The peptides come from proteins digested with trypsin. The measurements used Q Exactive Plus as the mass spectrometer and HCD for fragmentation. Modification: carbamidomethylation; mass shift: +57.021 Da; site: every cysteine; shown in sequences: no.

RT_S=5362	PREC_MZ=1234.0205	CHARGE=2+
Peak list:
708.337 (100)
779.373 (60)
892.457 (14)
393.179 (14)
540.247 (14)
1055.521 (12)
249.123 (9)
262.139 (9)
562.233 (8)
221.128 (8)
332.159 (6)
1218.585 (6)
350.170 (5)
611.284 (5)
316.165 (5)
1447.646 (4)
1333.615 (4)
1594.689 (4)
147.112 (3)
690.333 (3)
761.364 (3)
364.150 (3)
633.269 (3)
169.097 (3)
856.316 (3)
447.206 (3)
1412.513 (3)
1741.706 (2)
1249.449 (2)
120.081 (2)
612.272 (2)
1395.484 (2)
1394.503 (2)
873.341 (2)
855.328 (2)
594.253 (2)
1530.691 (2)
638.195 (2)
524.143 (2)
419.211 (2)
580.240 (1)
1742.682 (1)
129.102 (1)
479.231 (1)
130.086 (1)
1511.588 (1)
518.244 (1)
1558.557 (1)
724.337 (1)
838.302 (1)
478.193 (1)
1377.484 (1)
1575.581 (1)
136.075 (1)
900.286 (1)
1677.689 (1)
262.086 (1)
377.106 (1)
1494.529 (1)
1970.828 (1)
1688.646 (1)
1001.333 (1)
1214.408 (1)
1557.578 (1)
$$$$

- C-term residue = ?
  Residue: lysine (K).

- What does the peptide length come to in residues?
  Its length is 20 residues.

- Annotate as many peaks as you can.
  147.112 (y1), 262.139 (y2), 393.179 (y3), 540.247 (y4), 611.284 (y5), 708.337 (y6), 779.373 (y7), 892.457 (y8), 1055.521 (y9), 1218.585 (y10), 1333.615 (y11), 1447.646 (y12), 724.337 (y12^2), 1594.689 (y13), 249.123 (b2), 350.170 (b3), 873.341 (b7), 1249.449 (b10), 1412.513 (b11), 1575.581 (b12), 1688.646 (b13), 129.102 (y1-H2O), 130.086 (y1-NH3), 690.333 (y6-H2O), 761.364 (y7-H2O), 1530.691 (y13-CH4SO), 332.159 (b3-H2O), 479.231 (b4-H2O), 594.253 (b5-H2O), 855.328 (b7-H2O), 856.316 (b7-NH3), 1394.503 (b11-H2O), 1395.484 (b11-NH3), 1558.557 (b12-NH3), 1742.682 (b14-NH3), 221.128 (a2), 169.097 (internal-AP), 262.086 (internal-NM[Oxidation]), 316.165 (internal-PAF), 364.150 (internal-TFD), 447.206 (internal-PAFM), 478.193 (internal-TFDN), 524.143 (internal-DNM[Oxidation]M[Oxidation]), 562.233 (internal-PAFMD), 120.081 (Imm-F), 136.075 (Imm-Y)

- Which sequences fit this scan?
  * TFTFDNM[Oxidation]M[Oxidation]NDYYIAPAFMDK, probability 0.99

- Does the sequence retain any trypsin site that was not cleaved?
  There are none.

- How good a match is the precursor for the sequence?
  m/z calculated: 1234.0182. Resulting error: +1.9 ppm.

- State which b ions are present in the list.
  b2, b3, b7, b10, b11, b12 and b13.

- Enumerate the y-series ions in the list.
  y1, y2, y3, y4, y5, y6, y7, y8, y9, y10, y11, y12 and y13.